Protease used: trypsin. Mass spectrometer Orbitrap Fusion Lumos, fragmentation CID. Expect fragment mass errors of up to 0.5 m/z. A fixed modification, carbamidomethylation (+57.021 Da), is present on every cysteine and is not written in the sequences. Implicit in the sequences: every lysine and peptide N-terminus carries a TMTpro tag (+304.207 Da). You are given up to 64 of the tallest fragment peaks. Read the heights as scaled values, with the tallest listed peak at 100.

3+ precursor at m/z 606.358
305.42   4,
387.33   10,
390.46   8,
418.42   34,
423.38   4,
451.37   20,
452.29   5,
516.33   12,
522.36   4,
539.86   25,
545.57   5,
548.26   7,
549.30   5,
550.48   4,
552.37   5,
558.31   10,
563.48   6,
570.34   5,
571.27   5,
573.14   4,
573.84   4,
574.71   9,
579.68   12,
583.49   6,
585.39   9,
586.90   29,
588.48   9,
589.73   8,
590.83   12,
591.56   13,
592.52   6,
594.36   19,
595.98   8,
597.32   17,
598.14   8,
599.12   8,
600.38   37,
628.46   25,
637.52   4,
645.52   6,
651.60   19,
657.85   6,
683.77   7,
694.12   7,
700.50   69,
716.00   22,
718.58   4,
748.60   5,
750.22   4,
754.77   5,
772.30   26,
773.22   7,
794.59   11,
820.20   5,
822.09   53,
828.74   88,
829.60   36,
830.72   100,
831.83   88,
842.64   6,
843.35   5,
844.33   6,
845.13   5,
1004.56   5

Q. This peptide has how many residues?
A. Residues: 13.

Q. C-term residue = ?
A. That is arginine (R).

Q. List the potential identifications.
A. IPLPAGYREEIVR, 99%

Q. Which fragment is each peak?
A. 387.33 = y3; 390.46 = a1; 418.42 = b1; 516.33 = y4; 628.46 = b3; 645.52 = y5; 651.60 = b9^2; 700.50 = y12^2; 716.00 = b10^2; 772.30 = b11^2; 822.09 = b12^2

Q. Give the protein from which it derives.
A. Lanosterol synthase (LSS, P48449), residues 117 to 129.